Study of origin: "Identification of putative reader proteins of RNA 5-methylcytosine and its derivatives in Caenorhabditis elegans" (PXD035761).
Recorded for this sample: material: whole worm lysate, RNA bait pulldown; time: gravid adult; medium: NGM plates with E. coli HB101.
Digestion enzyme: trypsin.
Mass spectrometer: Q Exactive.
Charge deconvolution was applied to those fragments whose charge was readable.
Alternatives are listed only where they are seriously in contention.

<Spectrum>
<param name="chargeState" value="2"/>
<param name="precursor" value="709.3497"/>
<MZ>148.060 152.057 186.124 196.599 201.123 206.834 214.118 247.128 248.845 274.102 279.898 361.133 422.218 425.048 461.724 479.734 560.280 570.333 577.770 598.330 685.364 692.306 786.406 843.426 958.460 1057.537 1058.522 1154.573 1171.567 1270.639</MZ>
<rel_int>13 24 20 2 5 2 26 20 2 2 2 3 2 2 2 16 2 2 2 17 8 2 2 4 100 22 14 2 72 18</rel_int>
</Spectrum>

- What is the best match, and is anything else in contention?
  DLRNVSTGDVNVE
P(correct): 0.99

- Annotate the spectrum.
  148.060 (y1 +E); 247.128 (y2 +V); 598.330 (b5); 685.364 (b6 +S); 786.406 (b7 +T); 843.426 (b8 +G); 422.218 (b8++); 958.460 (b9 +D); 479.734 (b9++); 1057.537 (b10 +V); 1171.567 (b11 +N); 1270.639 (b12 +V); 577.770 (b11-NH3++); 201.123 (a2); 570.333 (a5); 186.124 (internal NV-CO); 214.118 (internal NV); 274.102 (internal TGD); 361.133 (internal STGD)

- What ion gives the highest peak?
  m/z 958.460 represents b9, namely the first 9 residues (DLRNVSTGD), charge 1+.

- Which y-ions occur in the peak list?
  y1 and y2.